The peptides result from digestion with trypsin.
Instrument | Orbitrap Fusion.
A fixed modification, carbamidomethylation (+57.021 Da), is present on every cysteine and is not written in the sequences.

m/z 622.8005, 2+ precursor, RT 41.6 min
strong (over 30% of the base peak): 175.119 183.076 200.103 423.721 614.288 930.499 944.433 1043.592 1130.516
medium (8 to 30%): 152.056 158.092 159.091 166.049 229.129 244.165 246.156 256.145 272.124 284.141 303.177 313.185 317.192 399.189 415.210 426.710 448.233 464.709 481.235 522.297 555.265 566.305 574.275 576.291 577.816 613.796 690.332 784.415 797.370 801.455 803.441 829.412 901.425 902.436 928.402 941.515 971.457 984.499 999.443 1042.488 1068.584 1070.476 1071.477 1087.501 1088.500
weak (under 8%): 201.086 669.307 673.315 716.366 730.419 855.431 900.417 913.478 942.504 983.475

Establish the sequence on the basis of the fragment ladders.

In neutral form, the 2+ precursor at m/z 622.8005 has a mass of 1243.586 Da.

y-ion series, C-terminus onward, starting at 19.018 (water plus a proton):
y1 175.119: +156.101 = R
y2 246.156: +71.037 = A
y3 317.192: +71.036 = A
y4 448.233: +131.041 = M
y5 576.291: +128.058 = Q
y6 690.332: +114.041 = N
From the last y ion up to MH+: 554.26 = an unresolved gap

The b series is read from the N-terminus and starts from a proton (1.007):
b2 284.141: +283.134 = a gap consistent with P + W
b4 555.265: +271.124 = a gap consistent with D + R
b5 669.307: +114.042 = N
b6 797.370: +128.063 = Q
b7 928.402: +131.032 = M
b8 999.443: +71.041 = A
b9 1070.476: +71.033 = A
From: last b ion; to: whole peptide (MH+ - H2O); difference: 156.11 = R

What the steps support is <gap 283.134><gap 271.124>NQMAAR; they leave the rest open.

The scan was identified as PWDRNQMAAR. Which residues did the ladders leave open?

283.134: PW, 283.132 by calculation
271.124: DR, 271.128 by calculation
Total: 1243.588 Da calculated, 1243.586 Da from the precursor.

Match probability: 99%
Assigned peaks:
y1-NH3 158.09
W immonium 159.09
y1 175.12
y2-NH3 229.13
y2 246.16
a2 256.15
b2 284.14
y3 317.19
b6++ 399.19
y7-NH3++ 415.21
y7++ 423.72
y4 448.23
b7++ 464.71
y8++ 481.24
b4 555.27
y9++ 574.28
y5 576.29
precursor-H2O++ 613.80
precursor-NH3++ 614.29
b5 669.31
y6-NH3 673.32
y6 690.33
b6 797.37
y7-NH3 829.41
a7 900.42
b7 928.40
y8-NH3 944.43
a8 971.46
b8 999.44
a9 1042.49
b9 1070.48
b9 13C 1071.48
y9-NH3 1130.52
Likely also present: AQIEAARDQLK (2+), giving b2 200.10, b3 313.19, y6 730.42, y7 801.46, b8 855.43, y8 930.50